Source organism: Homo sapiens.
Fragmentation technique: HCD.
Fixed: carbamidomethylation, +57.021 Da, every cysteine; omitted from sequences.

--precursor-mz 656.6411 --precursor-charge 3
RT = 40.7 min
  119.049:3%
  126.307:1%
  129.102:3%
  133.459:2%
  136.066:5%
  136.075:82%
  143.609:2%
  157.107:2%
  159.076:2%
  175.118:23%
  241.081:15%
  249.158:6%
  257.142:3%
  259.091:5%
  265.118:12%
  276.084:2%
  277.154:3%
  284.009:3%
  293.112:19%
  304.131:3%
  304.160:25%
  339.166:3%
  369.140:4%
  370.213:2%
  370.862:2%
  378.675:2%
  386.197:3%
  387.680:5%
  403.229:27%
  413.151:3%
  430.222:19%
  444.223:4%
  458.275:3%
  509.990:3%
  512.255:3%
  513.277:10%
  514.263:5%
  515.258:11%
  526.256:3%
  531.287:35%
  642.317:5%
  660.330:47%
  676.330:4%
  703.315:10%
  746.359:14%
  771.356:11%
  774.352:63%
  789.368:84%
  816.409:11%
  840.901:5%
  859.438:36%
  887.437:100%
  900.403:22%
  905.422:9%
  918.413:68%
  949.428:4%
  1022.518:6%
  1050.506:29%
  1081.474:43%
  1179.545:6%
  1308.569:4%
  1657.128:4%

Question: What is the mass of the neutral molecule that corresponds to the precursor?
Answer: The expression (m/z − 1.00728) × 3 evaluates to 1966.901 Da.

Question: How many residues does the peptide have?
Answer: Residues: 17.

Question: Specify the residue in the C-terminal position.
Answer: Arginine (R).

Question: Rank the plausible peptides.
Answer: (ac)-TGSARGMALYEEEQVER
ID confidence: secure

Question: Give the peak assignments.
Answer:
| m/z | ion |
|---|---|
| 175.118 | y(1) |
| 304.160 | y(2) |
| 403.229 | y(3) |
| 531.287 | y(4) |
| 660.330 | y(5) |
| 789.368 | y(6) |
| 918.413 | y(7) |
| 1081.474 | y(8) |
| 840.901 | y(14)^2 |
| 515.258 | b(5) |
| 703.315 | b(7) |
| 774.352 | b(8) |
| 387.680 | b(8)^2 |
| 887.437 | b(9) |
| 444.223 | b(9)^2 |
| 1050.506 | b(10) |
| 1179.545 | b(11) |
| 1308.569 | b(12) |
| 157.107 | y(1)-H2O |
| 386.197 | y(3)-NH3 |
| 513.277 | y(4)-H2O |
| 514.263 | y(4)-NH3 |
| 257.142 | y(4)-H2O^2 |
| 642.317 | y(5)-H2O |
| 771.356 | y(6)-H2O |
| 900.403 | y(7)-H2O |
| 378.675 | b(8)-H2O^2 |
| 746.359 | a(8) |
| 859.438 | a(9) |
| 159.076 | int SA |
| 241.081 | int EE-H2O |
| 249.158 | int LY-CO |
| 259.091 | int EE |
| 265.118 | int YE-CO |
| 277.154 | int LY |
| 293.112 | int YE |
| 136.075 | imm Y |

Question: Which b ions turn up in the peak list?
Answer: b5, b7, b8, b9, b10, b11 and b12.

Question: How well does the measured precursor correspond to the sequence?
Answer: m/z calculated: 656.6424. Resulting error: -2.0 ppm.